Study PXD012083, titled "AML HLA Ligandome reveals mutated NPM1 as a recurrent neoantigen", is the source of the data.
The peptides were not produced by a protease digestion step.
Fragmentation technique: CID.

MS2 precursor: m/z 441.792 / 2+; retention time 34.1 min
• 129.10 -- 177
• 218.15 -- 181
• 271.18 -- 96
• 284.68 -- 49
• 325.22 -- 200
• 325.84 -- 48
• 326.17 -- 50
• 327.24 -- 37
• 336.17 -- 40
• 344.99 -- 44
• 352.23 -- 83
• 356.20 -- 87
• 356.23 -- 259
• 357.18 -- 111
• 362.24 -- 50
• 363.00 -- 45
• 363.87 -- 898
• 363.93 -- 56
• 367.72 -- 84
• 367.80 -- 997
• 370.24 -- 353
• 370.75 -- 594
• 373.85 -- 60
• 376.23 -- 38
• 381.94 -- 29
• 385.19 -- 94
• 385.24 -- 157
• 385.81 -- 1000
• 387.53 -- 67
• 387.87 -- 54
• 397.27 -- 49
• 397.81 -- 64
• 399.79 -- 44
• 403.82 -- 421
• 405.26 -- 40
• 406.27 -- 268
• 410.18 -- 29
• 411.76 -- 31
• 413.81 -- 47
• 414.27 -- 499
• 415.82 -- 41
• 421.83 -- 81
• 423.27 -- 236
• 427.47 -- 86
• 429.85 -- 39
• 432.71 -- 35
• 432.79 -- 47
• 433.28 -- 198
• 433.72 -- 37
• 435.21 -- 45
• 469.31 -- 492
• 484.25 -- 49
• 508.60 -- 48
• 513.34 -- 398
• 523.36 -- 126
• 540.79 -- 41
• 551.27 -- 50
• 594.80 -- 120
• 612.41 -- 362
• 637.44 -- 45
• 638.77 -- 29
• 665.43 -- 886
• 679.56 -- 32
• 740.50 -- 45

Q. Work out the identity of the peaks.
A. y2 at 218.15, y4 at 414.27, y5 at 513.34, y6 at 612.41, y7 at 740.50, y7(2+) at 370.75, y8(2+) at 406.27, b3 at 271.18, b4 at 370.24, b5 at 469.31, b7 at 665.43, b8(2+) at 397.27, y7-NH3(2+) at 362.24, b4-H2O at 352.23, a7 at 637.44, parent-H2O(2+) at 432.79, parent-NH3(2+) at 433.28, internal-PVK at 325.22, internal-KVV at 327.24

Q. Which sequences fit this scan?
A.
#1 AAKVVPVKA [0.99]

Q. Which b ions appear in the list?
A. b3, b4, b5, b7 and b8.

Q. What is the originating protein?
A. Nucleolin (NCL, P19338), residues 221 to 229.

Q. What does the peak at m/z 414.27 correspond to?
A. For m/z 414.27, the assignment is y4: the last 4 residues (PVKA), charge 1+.